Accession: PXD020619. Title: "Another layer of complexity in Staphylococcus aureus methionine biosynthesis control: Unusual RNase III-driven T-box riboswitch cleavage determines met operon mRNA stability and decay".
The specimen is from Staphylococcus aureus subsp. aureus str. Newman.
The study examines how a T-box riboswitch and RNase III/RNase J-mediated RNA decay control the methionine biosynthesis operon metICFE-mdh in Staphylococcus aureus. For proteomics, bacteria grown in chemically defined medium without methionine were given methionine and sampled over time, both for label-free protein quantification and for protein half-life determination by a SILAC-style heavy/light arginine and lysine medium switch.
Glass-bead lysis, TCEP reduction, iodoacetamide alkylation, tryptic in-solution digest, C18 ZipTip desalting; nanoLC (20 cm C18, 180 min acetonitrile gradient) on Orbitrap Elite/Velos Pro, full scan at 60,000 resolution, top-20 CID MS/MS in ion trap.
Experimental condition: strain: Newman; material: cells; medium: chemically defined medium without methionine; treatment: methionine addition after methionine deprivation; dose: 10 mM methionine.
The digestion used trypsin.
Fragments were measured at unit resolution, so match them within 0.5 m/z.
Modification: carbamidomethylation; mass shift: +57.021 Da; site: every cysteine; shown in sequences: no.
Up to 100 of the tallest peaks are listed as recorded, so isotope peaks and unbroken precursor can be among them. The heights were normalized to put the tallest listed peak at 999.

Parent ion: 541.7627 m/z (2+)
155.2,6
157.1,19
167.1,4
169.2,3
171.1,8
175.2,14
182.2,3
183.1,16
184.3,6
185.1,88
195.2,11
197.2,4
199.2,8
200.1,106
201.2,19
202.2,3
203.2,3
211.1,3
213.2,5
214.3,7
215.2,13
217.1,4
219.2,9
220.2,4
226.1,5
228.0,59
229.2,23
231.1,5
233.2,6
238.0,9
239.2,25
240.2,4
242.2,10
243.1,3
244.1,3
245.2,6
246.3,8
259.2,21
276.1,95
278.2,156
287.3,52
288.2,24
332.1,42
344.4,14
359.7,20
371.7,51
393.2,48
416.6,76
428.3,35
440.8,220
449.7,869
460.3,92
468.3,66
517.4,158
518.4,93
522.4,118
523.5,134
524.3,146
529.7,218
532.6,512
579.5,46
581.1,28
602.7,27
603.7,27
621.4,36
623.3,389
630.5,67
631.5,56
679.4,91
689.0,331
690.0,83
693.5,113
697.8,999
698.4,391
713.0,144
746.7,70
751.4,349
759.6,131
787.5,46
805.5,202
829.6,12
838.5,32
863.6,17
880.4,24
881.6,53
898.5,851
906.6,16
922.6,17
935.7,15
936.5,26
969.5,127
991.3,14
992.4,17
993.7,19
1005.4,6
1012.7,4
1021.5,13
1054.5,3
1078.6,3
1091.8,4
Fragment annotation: 278.2: y2, 393.2: y3, 522.4: y4, 623.3: y5, 751.4: y6, 898.5: y7, 449.7: y7++, 969.5: y8, 185.1: b2, 460.3: b4, 805.5: b7, 936.5: b8, 880.4: y7-H2O, 440.8: y7-H2O++, 787.5: b7-H2O, 532.6: p-H2O++
Proposed peptide: LAFQTEDMK (almost certain, 99%)
Modifications: none
Elemental formula: C47H75N11O16S
Precursor error: -0.5 ppm
Share of listed intensity explained: 47%
Backbone bonds with an ion: 8 of 8
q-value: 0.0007
Source protein: Uncharacterized protein (NWMN_1102, A0A0H3KFX5)
Precursor neutral mass: 1081.511 Da